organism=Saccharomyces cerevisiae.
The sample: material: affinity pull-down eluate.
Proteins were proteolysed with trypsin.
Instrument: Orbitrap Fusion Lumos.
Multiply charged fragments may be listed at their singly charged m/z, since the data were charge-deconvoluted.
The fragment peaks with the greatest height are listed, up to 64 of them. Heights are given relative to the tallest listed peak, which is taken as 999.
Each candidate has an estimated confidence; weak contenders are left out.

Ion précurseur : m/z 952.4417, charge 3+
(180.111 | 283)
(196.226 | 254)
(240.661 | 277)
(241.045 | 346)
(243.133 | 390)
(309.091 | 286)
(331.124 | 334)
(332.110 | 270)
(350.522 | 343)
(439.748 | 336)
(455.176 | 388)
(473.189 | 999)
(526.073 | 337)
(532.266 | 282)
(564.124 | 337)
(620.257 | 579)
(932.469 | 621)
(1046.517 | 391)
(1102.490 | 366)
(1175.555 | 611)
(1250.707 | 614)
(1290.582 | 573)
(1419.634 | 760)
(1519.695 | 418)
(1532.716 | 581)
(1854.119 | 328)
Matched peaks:
- y_4, 532.266
- y_8, 932.469
- y_9 +N, 1046.517
- y_10 +E, 1175.555
- y_11 +D, 1290.582
- y_12 +E, 1419.634
- y_13 +I, 1532.716
- b_2 +(fo)-LT, 243.133
- b_4 +DD, 473.189
- b_5 +F, 620.257
- b_4-H2O, 455.176
- int(SNE), 331.124
- int(TDD), 332.110
Best match: (fo)-LTDDFFISNELIEDENGELTEVER
Estimated probability: 35%
Alternatives: something else (65%)